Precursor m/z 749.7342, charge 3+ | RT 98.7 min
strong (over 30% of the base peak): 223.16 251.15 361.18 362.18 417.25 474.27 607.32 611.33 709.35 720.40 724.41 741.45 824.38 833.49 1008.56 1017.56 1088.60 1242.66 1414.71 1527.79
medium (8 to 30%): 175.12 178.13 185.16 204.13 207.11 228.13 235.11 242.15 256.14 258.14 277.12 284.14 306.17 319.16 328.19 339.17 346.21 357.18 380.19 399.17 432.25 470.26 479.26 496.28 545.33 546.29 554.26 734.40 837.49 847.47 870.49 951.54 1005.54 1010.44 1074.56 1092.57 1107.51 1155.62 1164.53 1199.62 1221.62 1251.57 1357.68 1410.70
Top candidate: HIEVQILGDSFGNIIHLGER
Confidence: confident
Elemental formula: C100H159N29O30
Share of listed intensity explained: 67%
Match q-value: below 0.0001
Source protein: Biotin carboxylase (IGS65_000110, A0AAX1K2Z3)
Residues: 208-227
Protein's organism: Streptococcus mutans
Identified fragments:
175.12  y1
207.11  internal SF-28
223.16  a2
228.13  internal VQ
235.11  internal SF
242.15  internal QI
251.15  b2
306.17  y5^2
339.17  internal EVQ-18
357.18  internal EVQ
361.18  y3
362.18  b3-18
380.19  b3
417.25  b7^2
470.26  internal IEVQ
474.27  y4
479.26  b4
607.32  b5
611.33  y5
720.40  b6
724.41  y6
833.49  b7
837.49  y7
951.54  y8
1005.54  b9
1008.56  y9
1074.56  b10-18
1092.57  b10
1155.62  y10
1221.62  b11-18
1242.66  y11
1357.68  y12
1410.70  b13
1414.71  y13
1527.79  y14

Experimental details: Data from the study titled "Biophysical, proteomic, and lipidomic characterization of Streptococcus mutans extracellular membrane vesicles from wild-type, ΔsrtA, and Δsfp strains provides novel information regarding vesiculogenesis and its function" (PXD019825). Species of origin: Streptococcus mutans serotype C. The sample: material: cytoplasmic membrane; medium: Terleckyj defined medium; genotype: sfp deletion. The proteins had been digested by trypsin. For these measurements the instrument was Q Exactive HF.